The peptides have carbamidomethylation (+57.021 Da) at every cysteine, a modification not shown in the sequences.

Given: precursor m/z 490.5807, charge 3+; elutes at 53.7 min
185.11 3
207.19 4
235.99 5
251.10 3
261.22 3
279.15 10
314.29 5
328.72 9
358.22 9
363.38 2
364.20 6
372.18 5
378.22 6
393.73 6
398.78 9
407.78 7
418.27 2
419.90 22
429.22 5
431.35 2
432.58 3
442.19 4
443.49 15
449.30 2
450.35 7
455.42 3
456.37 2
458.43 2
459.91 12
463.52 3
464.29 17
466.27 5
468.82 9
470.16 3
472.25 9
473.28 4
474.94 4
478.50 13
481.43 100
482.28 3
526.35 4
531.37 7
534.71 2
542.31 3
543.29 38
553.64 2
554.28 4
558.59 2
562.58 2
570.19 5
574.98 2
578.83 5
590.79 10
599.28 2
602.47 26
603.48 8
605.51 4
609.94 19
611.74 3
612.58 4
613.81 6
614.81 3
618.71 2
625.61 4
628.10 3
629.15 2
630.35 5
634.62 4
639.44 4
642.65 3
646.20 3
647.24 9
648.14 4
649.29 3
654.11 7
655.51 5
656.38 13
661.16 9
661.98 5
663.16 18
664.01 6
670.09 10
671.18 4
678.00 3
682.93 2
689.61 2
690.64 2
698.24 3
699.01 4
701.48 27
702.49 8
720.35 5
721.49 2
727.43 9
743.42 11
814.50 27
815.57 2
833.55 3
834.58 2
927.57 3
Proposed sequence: TYHEVIAINDER(+10.01)
P(correct): 99%
Close rivals: none found
PTMs: a heavy SILAC label on R12
Error: +1.2 ppm
Intensity explained: 22%
Bond coverage: 8 of 11
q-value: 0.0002
From protein: Coenzyme A disulfide reductase (cdr, A6QFI1)
Residues: 77-88
Taxon: Staphylococcus aureus
Measured neutral mass: 1468.720 Da
Fragment ions: 185.11 = y1; 314.29 = y2; 429.22 = y3; 543.29 = y4; 656.38 = y5; 328.72 = y5^2; 727.43 = y6; 531.37 = b4; 630.35 = b5; 743.42 = b6; 814.50 = b7; 927.57 = b8; 464.29 = b8^2; 398.78 = b7-H2O^2; 815.57 = b7 M+1

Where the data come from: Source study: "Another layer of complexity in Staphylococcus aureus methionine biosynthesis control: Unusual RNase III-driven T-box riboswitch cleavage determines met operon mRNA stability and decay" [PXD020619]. organism=Staphylococcus aureus subsp. aureus str. Newman. The peptides come from proteins digested with trypsin. The data were collected using CID fragmentation. MS2 resolution: low (0.5 m/z tolerance).